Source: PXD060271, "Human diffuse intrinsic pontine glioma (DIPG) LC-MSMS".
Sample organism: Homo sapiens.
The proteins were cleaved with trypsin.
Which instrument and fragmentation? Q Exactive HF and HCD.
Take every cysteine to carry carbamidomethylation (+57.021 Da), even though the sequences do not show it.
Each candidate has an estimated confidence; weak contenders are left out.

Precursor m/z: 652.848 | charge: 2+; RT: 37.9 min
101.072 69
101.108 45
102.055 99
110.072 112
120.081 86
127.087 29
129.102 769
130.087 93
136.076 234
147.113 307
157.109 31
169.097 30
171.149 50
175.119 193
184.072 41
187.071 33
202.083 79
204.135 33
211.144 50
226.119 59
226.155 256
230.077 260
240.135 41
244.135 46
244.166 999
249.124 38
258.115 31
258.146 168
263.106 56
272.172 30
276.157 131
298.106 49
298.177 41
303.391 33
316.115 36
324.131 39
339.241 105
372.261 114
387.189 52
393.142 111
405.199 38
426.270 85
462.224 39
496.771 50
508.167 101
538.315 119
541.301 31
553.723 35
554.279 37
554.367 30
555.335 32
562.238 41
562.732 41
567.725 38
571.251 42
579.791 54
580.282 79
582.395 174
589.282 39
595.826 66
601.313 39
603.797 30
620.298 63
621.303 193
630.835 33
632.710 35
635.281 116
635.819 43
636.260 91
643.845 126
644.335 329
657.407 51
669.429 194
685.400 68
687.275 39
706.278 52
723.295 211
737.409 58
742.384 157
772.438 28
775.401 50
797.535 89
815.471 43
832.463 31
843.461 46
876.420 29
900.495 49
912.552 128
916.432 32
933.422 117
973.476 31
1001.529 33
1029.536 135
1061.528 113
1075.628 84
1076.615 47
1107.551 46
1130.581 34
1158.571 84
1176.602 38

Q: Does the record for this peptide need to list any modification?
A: No, none to report.

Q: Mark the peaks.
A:
101.108 immonium K
129.102 y1-18
130.087 y1-17
136.076 immonium Y
147.113 y1
202.083 a2
211.144 int. PI
226.155 y2-18
230.077 b2
244.166 y2
298.177 int. SPI
339.241 int. PIK
372.261 y3
393.142 b3
426.270 int. KSPI
508.167 b4
538.315 y9(2+)
579.791 b10(2+)
582.395 y5
595.826 y10(2+)
636.260 b5
643.845 parent-18(2+)
644.335 parent-17(2+)
669.429 y6
706.278 b6-17
723.295 b6
797.535 y7
912.552 y8
933.422 b8
1061.528 b9
1075.628 y9
1130.581 a10
1158.571 b10

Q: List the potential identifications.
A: NDYDKSPIKPK (confidence 0.99)

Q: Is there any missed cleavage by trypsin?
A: The count is 1, after K5.

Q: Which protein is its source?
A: FERM domain-containing protein 4A (FRMD4A, Q9P2Q2), residues 599 to 609.

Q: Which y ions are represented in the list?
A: y1, y2, y3, y5, y6, y7, y8, y9 and y10.

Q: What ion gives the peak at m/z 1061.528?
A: m/z 1061.528 is due to b9, that is, the first 9 residues (NDYDKSPIK), charge 1+.